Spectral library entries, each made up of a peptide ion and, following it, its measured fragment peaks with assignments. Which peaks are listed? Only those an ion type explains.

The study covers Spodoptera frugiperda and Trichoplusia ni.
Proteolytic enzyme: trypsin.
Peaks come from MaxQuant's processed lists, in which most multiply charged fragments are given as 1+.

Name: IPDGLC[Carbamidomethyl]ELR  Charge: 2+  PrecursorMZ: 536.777
133.0430;0.018 imm C(cam)
158.0924;0.022 y1-NH3
175.1190;0.159 y1
183.1491;0.075 a2
185.0920;0.163 internal PD-CO
211.1441;0.035 b2
213.0869;0.214 internal PD
270.1084;0.134 internal PDG
271.1755;0.019 y2-NH3
286.1375;0.014 internal DGL
288.2029;0.205 y2
290.0799;0.023 internal C[Carbamidomethyl]E
355.1974;0.091 a4
383.1924;0.049 b4
403.1635;0.014 internal LC[Carbamidomethyl]E
417.2454;0.054 y3
543.2243;0.013 internal PDGLC[Carbamidomethyl]
560.2484;0.023 y4-NH3
577.2758;0.289 y4
672.2656;0.022 internal PDGLC[Carbamidomethyl]E
690.3604;0.062 y5
730.3566;0.013 y6-NH3
747.3807;0.702 y6
785.3504;0.014 b7
844.3900;0.063 y7-H2O
862.4076;0.830 y7
941.4509;0.106 y8-H2O
942.4382;0.020 y8-NH3
959.4609;1.000 y8
How sure: 0.99

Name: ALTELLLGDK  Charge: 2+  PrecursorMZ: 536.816
129.1022;0.105 y1-H2O
130.0861;0.072 y1-NH3
147.1126;0.130 y1
157.1333;1.000 a2
185.1282;0.305 b2
187.1441;0.030 internal LT-CO
197.1281;0.029 internal LT-H2O
199.1802;0.058 internal LL-CO
203.1022;0.141 internal TE-CO
213.0865;0.056 internal TE-H2O
215.1386;0.053 internal LT
227.1749;0.079 internal LL
231.0971;0.243 internal TE
243.1334;0.051 internal EL
244.1289;0.018 y2-H2O
262.1394;0.094 y2
268.1649;0.058 b3-H2O
286.1397;0.028 internal LGD
286.1758;0.046 b3
301.1494;0.016 y3-H2O
319.1605;0.383 y3
326.1697;0.064 internal LTE-H2O
338.2076;0.018 internal ELL-H2O
344.1809;0.283 internal LTE
356.2174;0.035 internal ELL
397.2072;0.033 b4-H2O
399.2226;0.036 internal LLGD
414.2330;0.016 y4-H2O
415.2169;0.016 b4
432.2447;0.392 y4
457.2654;0.109 internal LTEL
510.2919;0.044 b5-H2O
545.3286;0.245 y5
623.3760;0.025 b6-H2O
658.4122;0.328 y6
769.4426;0.048 y7-H2O
787.4539;0.175 y7
870.4916;0.041 y8-H2O
888.5018;0.397 y8
983.5746;0.045 y9-H2O
How sure: 0.99